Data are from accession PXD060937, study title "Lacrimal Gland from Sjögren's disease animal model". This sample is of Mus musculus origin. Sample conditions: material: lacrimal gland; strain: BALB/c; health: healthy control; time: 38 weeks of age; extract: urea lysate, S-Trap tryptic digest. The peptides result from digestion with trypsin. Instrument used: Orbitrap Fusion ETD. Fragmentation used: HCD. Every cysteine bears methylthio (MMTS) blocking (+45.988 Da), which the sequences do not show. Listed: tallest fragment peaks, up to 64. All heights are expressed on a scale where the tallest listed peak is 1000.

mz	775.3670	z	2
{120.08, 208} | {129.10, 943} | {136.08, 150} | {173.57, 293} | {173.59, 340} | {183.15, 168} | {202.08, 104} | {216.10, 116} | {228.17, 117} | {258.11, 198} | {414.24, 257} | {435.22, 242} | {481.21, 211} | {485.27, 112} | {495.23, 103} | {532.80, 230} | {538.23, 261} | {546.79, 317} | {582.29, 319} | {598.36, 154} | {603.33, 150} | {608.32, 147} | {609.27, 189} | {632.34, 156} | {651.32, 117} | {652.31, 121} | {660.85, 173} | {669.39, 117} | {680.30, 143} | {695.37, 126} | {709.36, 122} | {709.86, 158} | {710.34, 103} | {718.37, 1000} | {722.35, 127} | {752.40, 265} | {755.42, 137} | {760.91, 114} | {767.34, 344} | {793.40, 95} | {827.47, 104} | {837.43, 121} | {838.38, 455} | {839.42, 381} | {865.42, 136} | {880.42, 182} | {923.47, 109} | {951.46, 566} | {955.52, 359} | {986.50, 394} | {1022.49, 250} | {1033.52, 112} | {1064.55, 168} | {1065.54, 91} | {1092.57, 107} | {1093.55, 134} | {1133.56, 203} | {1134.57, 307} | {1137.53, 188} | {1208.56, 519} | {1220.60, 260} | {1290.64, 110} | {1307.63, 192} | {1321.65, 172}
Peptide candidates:
1. NSQSFFSGLFGGSSK (confidence 99%)
Elemental formula: C69H100N18O23
Precursor error: -0.9 ppm
Bond coverage: 8 of 14
Residues whose order the peaks leave open: N1-S2, F6-S7, G11-K15
Annotated peaks:
imm. F: 120.08
y1-H2O+: 129.10
b2+: 202.08
y5+: 435.22
y6+: 582.29
y7+: 695.37
y8+: 752.40
y10+: 986.50
y11+: 1133.56
y12+: 1220.60